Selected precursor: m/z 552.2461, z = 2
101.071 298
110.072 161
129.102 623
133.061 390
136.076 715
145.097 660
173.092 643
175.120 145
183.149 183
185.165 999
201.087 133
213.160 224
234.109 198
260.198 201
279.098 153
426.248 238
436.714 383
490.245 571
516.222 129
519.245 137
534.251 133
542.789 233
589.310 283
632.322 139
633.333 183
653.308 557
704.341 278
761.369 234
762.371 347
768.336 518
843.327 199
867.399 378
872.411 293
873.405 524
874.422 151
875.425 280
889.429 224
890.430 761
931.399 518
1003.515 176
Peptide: TAYDYPM(+15.99)AR
Certainty: high, 90%
Other possibilities: TAYDYP(+15.99)MAR [very low, 5%]
Positional isomers that this scan does not fully resolve.
Mods: oxidation on M7
Molecular formula: C48H70N12O16S
Precursor error: +2.1 ppm
Intensity explained: 40%
Cleavages seen: 5 of 8
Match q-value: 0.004
Precursor neutral mass: 1102.478 Da
Termini: one end was not made by the enzyme
Stretches of unproven order: T1-A2, P6-A8
Explained peaks, taking the likeliest candidate: immonium Y (136.076); a2+ (145.097); b2+ (173.092); y1+ (175.120); y4-CH4SO+ (426.248); y4+ (490.245); y5-CH4SO+ (589.310); y5+ (653.308); y6-CH4SO+ (704.341); y6+ (768.336); y7-CH4SO+ (867.399); y7+ (931.399)

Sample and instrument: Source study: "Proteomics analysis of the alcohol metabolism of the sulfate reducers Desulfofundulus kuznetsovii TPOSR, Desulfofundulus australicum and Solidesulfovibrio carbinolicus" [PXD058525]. Experimental condition: organism: Desulfofundulus kuznetsovii; strain: TPOSR; material: cells; genotype: wild type; treatment: electron donor: lactate (control); dose: 20 mM; time: mid-exponential phase; setting: 55 °C. The protease used was trypsin. Spectra were recorded on Orbitrap Exploris 480 using HCD fragmentation.